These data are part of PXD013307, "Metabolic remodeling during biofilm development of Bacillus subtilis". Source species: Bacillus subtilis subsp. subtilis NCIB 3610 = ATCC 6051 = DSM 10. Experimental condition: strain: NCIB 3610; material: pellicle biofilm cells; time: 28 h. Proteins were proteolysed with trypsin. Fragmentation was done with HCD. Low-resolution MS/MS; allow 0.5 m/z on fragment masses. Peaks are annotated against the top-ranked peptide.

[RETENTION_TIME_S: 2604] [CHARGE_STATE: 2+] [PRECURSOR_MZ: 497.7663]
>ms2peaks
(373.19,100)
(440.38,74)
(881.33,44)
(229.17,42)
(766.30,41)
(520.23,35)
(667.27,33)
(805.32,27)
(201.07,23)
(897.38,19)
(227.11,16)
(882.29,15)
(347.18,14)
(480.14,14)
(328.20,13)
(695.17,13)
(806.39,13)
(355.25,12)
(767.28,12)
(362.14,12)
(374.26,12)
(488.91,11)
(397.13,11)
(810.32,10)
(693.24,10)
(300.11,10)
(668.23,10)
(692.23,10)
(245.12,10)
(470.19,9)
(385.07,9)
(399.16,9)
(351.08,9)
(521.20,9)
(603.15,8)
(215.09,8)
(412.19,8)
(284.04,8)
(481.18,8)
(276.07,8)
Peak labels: 276.07 -> y2 | 373.19 -> y3 | 520.23 -> y4 | 667.27 -> y5 | 766.30 -> y6 | 881.33 -> y7 | 229.17 -> b2 | 328.20 -> b3 | 355.25 -> y3-H2O | 201.07 -> a2 | 300.11 -> a3 | 488.91 -> precursor-H2O++ | 374.26 -> y3 iso1 | 521.20 -> y4 iso1 | 668.23 -> y5 iso1 | 767.28 -> y6 iso1 | 882.29 -> y7 iso1
Best match: IDVFFPEK - near certain
Modifications: none
Molecular formula: C49H71N9O13
Calculated monoisotopic mass: 993.5171 Da
Mass error: +0.9 ppm
Matched intensity: 57%
Bond coverage: 6 of 7
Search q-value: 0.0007
Measured neutral mass: 993.518 Da
Residues whose order the peaks leave open: E7-K8